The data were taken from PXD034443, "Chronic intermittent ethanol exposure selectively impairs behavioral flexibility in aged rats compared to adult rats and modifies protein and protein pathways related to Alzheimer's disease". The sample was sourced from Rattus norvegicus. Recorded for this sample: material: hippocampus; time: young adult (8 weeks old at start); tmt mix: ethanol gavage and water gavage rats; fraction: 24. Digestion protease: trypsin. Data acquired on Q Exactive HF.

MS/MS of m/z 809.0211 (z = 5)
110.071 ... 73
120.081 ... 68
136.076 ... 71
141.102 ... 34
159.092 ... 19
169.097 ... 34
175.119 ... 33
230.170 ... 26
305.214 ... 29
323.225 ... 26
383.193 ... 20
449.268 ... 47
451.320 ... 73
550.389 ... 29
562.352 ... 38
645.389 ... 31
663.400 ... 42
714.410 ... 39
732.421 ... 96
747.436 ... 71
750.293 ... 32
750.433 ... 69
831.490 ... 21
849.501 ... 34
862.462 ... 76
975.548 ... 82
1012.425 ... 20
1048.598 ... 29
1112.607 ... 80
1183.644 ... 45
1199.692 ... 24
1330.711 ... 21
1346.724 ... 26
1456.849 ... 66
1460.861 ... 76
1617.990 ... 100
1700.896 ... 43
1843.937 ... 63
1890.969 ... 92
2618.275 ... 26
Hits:
1. (+304.21)-GSITSVQAIYVPADDLTDPAPATTFAHLDATTVLSR + a sodium ion in place of a proton (+21.982 Da) (site open), tentative
Assignments:
110.071 ... 73 (Imm-H)
120.081 ... 68 (Imm-F)
136.076 ... 71 (Imm-Y)
141.102 ... 34 (int. PA-28)
159.092 ... 19 (n/a)
169.097 ... 34 (int. PA)
175.119 ... 33 (y1)
230.170 ... 26 (n/a)
305.214 ... 29 (whole tag)
323.225 ... 26 (n/a)
383.193 ... 20 (int. VPAD)
449.268 ... 47 (b2)
451.320 ... 73 (n/a)
550.389 ... 29 (n/a)
562.352 ... 38 (b3)
645.389 ... 31 (b4-18)
663.400 ... 42 (b4)
714.410 ... 39 (n/a)
732.421 ... 96 (b5-18)
747.436 ... 71 (y7)
750.293 ... 32 (n/a)
750.433 ... 69 (b5)
831.490 ... 21 (b6-18)
849.501 ... 34 (b6)
862.462 ... 76 (y8)
975.548 ... 82 (y9)
1012.425 ... 20 (n/a)
1048.598 ... 29 (b8)
1112.607 ... 80 (y10)
1183.644 ... 45 (y11)
1199.692 ... 24 (n/a)
1330.711 ... 21 (y12)
1346.724 ... 26 (n/a)
1456.849 ... 66 (n/a)
1460.861 ... 76 (n/a)
1617.990 ... 100 (n/a)
1700.896 ... 43 (y16)
1843.937 ... 63 (n/a)
1890.969 ... 92 (n/a)
2618.275 ... 26 (y25)